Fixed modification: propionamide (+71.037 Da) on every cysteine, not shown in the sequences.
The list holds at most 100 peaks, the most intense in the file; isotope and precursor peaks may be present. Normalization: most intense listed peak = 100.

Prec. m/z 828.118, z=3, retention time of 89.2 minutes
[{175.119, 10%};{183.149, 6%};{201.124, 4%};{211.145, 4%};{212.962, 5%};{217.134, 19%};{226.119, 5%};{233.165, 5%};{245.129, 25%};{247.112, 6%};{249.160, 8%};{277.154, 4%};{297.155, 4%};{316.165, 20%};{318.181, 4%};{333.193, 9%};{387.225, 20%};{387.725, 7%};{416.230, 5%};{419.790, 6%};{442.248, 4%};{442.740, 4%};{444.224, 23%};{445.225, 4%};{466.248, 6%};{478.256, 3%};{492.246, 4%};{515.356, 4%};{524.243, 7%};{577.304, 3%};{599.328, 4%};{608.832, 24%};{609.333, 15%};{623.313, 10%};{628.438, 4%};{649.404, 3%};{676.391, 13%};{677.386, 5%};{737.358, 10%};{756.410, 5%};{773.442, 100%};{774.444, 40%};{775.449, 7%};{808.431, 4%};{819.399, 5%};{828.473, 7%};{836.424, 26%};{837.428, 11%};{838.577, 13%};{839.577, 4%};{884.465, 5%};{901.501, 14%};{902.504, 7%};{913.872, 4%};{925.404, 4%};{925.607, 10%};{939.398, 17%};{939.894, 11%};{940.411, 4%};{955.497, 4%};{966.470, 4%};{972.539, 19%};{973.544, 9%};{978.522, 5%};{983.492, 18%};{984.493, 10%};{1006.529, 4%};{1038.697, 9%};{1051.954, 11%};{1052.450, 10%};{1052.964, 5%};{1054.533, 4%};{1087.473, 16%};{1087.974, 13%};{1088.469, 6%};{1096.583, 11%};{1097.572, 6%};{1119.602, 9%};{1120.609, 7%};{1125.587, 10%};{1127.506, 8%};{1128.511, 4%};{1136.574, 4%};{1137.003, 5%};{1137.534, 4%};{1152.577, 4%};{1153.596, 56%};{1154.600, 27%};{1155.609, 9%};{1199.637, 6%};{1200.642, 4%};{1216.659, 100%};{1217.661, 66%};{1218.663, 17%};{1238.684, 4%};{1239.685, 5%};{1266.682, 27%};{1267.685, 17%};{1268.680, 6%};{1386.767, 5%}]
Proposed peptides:
- GTDHLVNVFLGIPFAQPPLGPHR (99%)
PTMs: none | Chemical formula: C116H176N32O29 | Theoretical neutral mass: 2481.3281 Da | Matched intensity: 77% | Bond coverage: 15 of 22 | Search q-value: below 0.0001 | From protein: Carboxylic ester hydrolase (CES3, F1MI11) | Order not fixed by the main ion series: G1-L5, P18-L19, G20-H22
Peaks accounted for: y11 (1216.659), y7 (773.442), y11 13C (1217.661), b11 (1153.596), y7 13C (774.444), b11 13C (1154.600), b12 (1266.682), b8 (836.424), int PF (245.129), y11^2 (608.832), int PFAQ (444.224), y7^2 (387.225), int PFA (316.165), int PF-CO (217.134), y9 (972.539), b9 (983.492), y11 13C2 (1218.663), b12 13C (1267.685), y11^2 13C (609.333), y8 (901.501), y6 (676.391), b10 (1096.583), b8 13C (837.428), b7 (737.358), b6 (623.313), b9 13C (984.493), y1 (175.119), y9 13C (973.544), b11 13C2 (1155.609), y10 (1119.602), y7^2 13C (387.725), y10 13C (1120.609), b5 (524.243), y7 13C2 (775.449), y8 13C (902.504), b12 13C2 (1268.680), y4 (466.248), y11-NH3 (1199.637), int IP-CO (183.149), y7-NH3 (756.410), y13 (1386.767), b8-NH3 (819.399), y8-NH3 (884.465), a12 13C (1239.685), int QP (226.119), b9^2 (492.246), a12 (1238.684), b11-NH3 (1136.574), y9-NH3 (955.497), y8-NH3^2 (442.740), int FLG (318.181), y11-NH3 13C (1200.642), int PPLGPH (599.328), int IP (211.145), a8 (808.431), int AQP (297.155), int PFAQ 13C (445.225), b9-NH3 (966.470), y9-NH3^2 (478.256), b11^2 (577.304)
Probably co-isolated: LYAESYERDPSGHDQEPQAVLSPLIAIALK (4+, m/z 828.43): b2 (277.154), y5 (515.356), y6 (628.438), y8 (838.577), y9 (925.607), y10 (1038.697), b9 (1127.506)

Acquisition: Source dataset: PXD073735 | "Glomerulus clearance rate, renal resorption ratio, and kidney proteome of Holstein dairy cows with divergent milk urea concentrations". The biological material was derived from Bos taurus. Sample conditions: strain: German Holstein; material: kidney cortex and medulla; medium: total mixed ration, 15% crude protein. Proteins were digested with trypsin. Instrument used: Q Exactive HF.